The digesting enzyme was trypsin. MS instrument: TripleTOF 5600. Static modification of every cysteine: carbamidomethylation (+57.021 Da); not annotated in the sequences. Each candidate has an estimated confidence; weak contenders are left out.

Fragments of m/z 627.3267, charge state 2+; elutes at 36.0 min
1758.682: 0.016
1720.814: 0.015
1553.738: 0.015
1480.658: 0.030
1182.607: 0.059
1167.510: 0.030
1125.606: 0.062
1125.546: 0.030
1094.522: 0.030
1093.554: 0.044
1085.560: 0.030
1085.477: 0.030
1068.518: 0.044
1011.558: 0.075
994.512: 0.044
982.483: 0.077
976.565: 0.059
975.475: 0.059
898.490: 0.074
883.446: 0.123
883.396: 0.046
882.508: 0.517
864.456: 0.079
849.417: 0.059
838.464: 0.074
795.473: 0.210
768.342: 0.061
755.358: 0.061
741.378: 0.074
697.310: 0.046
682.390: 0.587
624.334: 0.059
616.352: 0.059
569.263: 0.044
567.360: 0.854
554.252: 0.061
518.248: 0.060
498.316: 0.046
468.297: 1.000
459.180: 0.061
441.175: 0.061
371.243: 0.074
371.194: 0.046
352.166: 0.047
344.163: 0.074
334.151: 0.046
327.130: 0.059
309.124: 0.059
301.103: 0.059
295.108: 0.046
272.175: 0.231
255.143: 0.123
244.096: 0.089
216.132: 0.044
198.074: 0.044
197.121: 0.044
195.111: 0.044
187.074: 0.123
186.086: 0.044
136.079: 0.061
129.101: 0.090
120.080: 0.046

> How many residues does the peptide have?
It contains 13 residues.

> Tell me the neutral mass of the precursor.
That works out to 1252.639 Da: (m/z − 1.00728) × 2.

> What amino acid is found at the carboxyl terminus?
Arginine, written R.

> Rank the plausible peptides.
AGGGESLDVPVPR [near certain, 99%]

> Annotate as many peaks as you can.
b3 186.086
int(GE) 187.074
int(GGE) 244.096
y2-NH3 255.143
y2 272.175
y3 371.243
b6-H2O 441.175
b6 459.180
y4 468.297
b7-H2O 554.252
y5 567.360
y6 682.390
b9-H2O 768.342
y7 795.473
y8 882.508
b11 982.483
y9-NH3 994.512
y9 1011.558
y11 1125.606
y12 1182.607

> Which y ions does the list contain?
y2, y3, y4, y5, y6, y7, y8, y9, y11 and y12.